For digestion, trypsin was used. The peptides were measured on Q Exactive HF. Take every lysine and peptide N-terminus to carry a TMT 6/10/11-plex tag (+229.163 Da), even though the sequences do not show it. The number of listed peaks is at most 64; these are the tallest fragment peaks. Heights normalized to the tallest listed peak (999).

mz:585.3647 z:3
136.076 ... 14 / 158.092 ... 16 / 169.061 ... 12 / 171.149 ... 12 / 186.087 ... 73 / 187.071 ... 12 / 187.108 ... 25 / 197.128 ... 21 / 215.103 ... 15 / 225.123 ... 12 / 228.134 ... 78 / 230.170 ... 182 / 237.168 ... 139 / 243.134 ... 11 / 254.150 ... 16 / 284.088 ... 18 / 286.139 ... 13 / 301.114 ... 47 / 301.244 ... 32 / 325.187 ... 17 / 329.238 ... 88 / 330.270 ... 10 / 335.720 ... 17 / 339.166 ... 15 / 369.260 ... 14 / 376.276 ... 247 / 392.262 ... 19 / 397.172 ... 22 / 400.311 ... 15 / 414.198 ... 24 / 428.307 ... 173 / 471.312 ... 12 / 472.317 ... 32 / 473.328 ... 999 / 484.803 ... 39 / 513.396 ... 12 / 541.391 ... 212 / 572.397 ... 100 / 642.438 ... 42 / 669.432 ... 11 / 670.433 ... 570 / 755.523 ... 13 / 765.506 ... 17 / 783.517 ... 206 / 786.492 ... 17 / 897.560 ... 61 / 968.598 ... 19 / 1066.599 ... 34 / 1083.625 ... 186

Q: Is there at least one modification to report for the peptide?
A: Modifications to report: none.

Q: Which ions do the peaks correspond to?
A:
376.28	y1 +K
473.33	y2 +P
237.17	y2++
572.40	y3 +V
786.49	y5 +DV
329.24	b1 +V
428.31	b2 +V
541.39	b3 +L
670.43	b4 +E
783.52	b5 +L
897.56	b6 +N
968.60	b7 +A
1083.63	b8 +D
765.51	b5-H2O
1066.60	b8-NH3
301.24	a1
400.31	a2
513.40	a3
642.44	a4
755.52	a5
158.09	int(NA-CO)
186.09	int(NA)
187.07	int(AD)
187.11	int(DV-CO)
197.13	int(VP)
215.10	int(DV)
225.12	int(LE-H2O)
228.13	int(LN)
243.13	int(LE)
286.14	int(ADV)
301.11	int(NAD)
414.20	int(LNAD)
230.17	intact tag

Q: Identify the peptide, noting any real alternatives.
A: VVLELNADVVPK [99%]

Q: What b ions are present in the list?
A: b1, b2, b3, b4, b5, b6, b7 and b8.